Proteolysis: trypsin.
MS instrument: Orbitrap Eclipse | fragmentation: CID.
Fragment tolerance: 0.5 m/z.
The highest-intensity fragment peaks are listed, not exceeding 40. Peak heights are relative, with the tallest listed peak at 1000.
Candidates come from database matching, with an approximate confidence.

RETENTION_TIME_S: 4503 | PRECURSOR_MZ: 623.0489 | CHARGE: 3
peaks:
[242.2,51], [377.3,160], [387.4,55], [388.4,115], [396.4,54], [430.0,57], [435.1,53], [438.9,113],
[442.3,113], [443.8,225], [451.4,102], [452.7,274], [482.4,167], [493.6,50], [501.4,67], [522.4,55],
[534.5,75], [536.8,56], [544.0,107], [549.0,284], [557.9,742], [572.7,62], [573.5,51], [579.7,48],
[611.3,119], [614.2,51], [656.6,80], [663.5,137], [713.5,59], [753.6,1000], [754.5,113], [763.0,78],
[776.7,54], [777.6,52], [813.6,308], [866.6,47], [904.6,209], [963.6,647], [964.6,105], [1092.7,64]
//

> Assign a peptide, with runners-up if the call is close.
  IQTK(+304.21)EPLPTLPLGR, high, 99%

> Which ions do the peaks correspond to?
442.3,y(4)
753.6,y(7)
377.3,y(7)^2
866.6,y(8)
963.6,y(9)
482.4,y(9)^2
1092.7,y(10)
763.0,y(11)^2
813.6,y(12)^2
242.2,b(2)
388.4,b(4)^2
904.6,b(5)
452.7,b(5)^2
501.4,b(6)^2
557.9,b(7)^2
713.5,b(10)^2
443.8,b(5)-18^2
549.0,b(7)-18^2
754.5,y(7) 13C
964.6,y(9) 13C